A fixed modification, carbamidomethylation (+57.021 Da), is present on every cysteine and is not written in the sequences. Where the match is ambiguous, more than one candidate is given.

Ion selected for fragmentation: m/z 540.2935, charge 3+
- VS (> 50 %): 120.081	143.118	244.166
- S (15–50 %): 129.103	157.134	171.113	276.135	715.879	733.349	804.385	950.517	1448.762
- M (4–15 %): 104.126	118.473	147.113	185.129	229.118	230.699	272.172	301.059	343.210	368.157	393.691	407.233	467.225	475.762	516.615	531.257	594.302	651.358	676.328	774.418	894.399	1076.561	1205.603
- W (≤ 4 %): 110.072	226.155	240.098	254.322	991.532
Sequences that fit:
* AVEQQLHGNRLEPK [highly likely]
Mods: none
Calculated mass: 1617.8587 Da
Share of listed intensity explained: 53%
Backbone bonds with an ion: 6 of 13
From protein: Protein mono-ADP-ribosyltransferase PARP4 (Parp4, E9PYK3)
Order not fixed by the main ion series: E3-L6, G8-E12
Annotation: 143.118: a2, 244.166: y2, 1448.762: y12, 129.103: y1-H2O, 171.113: b2, 950.517: y8, 715.879: y12-H2O++, 147.113: y1, 229.118: VE internal, 475.762: y8++, 516.615: y13+++, 774.418: y13++, 407.233: y7++, 226.155: y2-H2O, 110.072: imm. H

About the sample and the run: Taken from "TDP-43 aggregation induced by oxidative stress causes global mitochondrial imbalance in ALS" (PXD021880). Source organism: Mus musculus. Protease for the digest: trypsin. Instrument for these spectra: Q Exactive HF. The peak lists were processed by MaxQuant, which moves fragments of known charge to their 1+ m/z.